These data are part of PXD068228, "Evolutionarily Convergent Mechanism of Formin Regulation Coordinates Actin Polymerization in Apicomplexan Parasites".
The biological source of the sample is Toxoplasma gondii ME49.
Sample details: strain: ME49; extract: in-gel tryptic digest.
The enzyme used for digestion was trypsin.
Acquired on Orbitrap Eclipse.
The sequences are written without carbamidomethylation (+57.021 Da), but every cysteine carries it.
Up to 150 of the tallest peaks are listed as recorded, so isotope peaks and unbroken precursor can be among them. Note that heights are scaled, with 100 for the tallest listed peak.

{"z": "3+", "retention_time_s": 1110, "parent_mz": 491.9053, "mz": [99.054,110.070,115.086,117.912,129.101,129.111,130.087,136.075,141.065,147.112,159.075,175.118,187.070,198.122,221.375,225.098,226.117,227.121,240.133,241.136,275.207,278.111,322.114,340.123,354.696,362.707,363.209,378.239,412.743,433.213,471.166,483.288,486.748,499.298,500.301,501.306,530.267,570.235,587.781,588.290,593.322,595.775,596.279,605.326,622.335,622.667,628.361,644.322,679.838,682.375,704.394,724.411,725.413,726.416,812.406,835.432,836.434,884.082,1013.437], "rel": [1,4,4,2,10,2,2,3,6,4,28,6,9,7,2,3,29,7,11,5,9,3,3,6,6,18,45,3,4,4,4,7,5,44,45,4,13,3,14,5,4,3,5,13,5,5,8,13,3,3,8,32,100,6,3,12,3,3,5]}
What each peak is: 147.112 is y1+, 275.207 is y2+, 605.326 is y6+, 704.394 is y7+, 835.432 is y8+, 486.748 is y9++, 530.267 is y10++, 587.781 is y11++, 644.322 is y12++, 679.838 is y13++, 187.070 is b2+, 129.101 is y1-H2O+, 130.087 is y1-NH3+, 588.290 is y6-NH3+, 159.075 is a2+, 322.114 is internal DSH-H2O, 340.123 is internal DSH, 471.166 is internal DSHM, 110.070 is immonium H, 836.434 is y8+ 13C
Best match: DALDSHMVGGTDKK
Match confidence: almost certain
PTMs: none | Chemical formula: C60H100N18O23S | Calculated monoisotopic mass: 1472.6929 Da | Error: +0.8 ppm | Share of listed intensity explained: 27% | Cleavages seen: 10 of 13 | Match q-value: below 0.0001 | Measured neutral mass: 1472.694 Da | Residues the ladder does not order: G9-D12